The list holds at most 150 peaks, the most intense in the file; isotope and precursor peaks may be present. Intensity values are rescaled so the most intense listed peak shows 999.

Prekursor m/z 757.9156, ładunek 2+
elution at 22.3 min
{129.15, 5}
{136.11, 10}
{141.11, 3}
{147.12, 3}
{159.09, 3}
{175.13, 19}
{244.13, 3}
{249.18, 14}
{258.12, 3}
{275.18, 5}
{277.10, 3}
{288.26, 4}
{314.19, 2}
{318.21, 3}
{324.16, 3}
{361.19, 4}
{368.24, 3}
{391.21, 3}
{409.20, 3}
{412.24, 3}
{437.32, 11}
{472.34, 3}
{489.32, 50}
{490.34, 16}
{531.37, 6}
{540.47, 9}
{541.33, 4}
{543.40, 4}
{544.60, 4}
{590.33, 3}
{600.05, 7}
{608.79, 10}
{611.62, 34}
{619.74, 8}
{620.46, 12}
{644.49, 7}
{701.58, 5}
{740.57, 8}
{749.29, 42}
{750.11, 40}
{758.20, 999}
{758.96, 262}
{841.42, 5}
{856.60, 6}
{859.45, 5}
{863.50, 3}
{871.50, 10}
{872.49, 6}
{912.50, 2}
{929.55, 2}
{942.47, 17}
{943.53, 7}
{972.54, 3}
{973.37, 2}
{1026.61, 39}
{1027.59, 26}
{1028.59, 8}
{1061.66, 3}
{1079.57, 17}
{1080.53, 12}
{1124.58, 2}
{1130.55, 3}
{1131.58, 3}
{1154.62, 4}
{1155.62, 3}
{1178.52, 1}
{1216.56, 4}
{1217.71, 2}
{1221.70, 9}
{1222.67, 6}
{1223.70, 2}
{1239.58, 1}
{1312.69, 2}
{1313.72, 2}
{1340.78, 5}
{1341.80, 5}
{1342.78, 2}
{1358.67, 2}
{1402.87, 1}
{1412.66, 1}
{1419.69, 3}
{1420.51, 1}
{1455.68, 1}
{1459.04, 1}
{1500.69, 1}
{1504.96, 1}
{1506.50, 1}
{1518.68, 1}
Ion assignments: 159.09 [imm(W)]; 175.13 [y1]; 249.18 [a2]; 277.10 [b2]; 361.19 [y2]; 472.34 [y3-NH3]; 489.32 [y3]; 490.34 [y3 13C]; 619.74 [y10++]; 644.49 [b5]; 749.29 [parent-H2O++]; 871.50 [y7]; 872.49 [y7 13C]; 1026.61 [b9]; 1027.59 [y8]; 1028.59 [y8 13C]; 1124.58 [y9-NH3]; 1154.62 [b10]; 1155.62 [b10 13C]; 1221.70 [y10-NH3]; 1222.67 [y10-NH3 13C]; 1312.69 [a11]; 1340.78 [b11]; 1341.80 [b11 13C]
Top hit: YIPNRGPLDKWR (99%)
Modifications: none | Monoisotopic mass: 1513.8154 Da | Share of listed intensity explained: 16% | Cleavages seen: 6 of 11 | Order not shown by the fragments: Y1-I2, P3-N4, G6-D9

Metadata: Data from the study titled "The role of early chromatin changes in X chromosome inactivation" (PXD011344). Species: Mus musculus. Conditions of this sample: strain: TX1072 female embryonic stem cell line or derived clone; material: embryonic stem cell nuclear extract; extract: anti-FLAG immunoprecipitation, on-bead digest. For digestion, trypsin was used. MS/MS on Orbitrap Fusion, fragmentation by HCD. The fragment scans are low resolution (about ±0.5 m/z).